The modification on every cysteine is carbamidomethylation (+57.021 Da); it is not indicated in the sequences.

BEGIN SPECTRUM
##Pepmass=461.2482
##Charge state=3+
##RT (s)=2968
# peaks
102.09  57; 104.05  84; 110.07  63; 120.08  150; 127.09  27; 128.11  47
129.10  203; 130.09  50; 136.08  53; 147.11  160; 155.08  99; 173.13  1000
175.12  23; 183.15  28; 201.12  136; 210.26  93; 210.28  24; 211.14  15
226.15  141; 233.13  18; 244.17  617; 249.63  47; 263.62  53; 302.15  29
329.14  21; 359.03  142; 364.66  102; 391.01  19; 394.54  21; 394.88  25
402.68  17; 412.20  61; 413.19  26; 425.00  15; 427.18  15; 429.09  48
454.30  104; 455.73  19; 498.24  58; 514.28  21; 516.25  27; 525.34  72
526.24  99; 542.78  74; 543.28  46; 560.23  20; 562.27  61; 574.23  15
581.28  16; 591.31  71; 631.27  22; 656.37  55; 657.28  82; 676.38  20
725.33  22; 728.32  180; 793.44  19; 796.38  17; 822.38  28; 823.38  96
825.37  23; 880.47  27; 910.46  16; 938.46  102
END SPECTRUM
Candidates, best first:
#1 SLPGFSHMAPLPK (99%)
Bond coverage: 9 of 12 | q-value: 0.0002 | Protein: Apolipoprotein F (APOF, Q13790) | Species: Homo sapiens | Measured neutral mass: 1380.723 Da | Order not fixed by the main ion series: S1-L2, H7-M8, P10-L11
Ions assigned: Imm-M at 104.05, Imm-H at 110.07, Imm-F at 120.08, int PG-28 at 127.09, y1-18 at 129.10, y1-17 at 130.09, y1 at 147.11, int PG at 155.08, a2 at 173.13, int LP-28 at 183.15, b2 at 201.12, int LP at 211.14, y2-18 at 226.15, y2 at 244.17, int PGF at 302.15, y11(3+) at 394.54, y11(3+) isotope at 394.88, int SHMA at 427.18, y4 at 454.30, y9(2+) at 514.28, y5 at 525.34, int PGFSH at 526.24, y10(2+) at 542.78, y11(2+) at 591.31, int PGFSHM at 657.28, y7 at 793.44, y8 at 880.47

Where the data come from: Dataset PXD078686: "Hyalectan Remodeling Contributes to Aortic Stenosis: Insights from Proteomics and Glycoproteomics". Sample species: Homo sapiens. Sample details: material: aortic valve leaflet; extract: 4 M guanidine hydrochloride extract (core matrisome), deglycosylated. The protease used was trypsin. The measurements used Q Exactive HF as the mass spectrometer and HCD for fragmentation.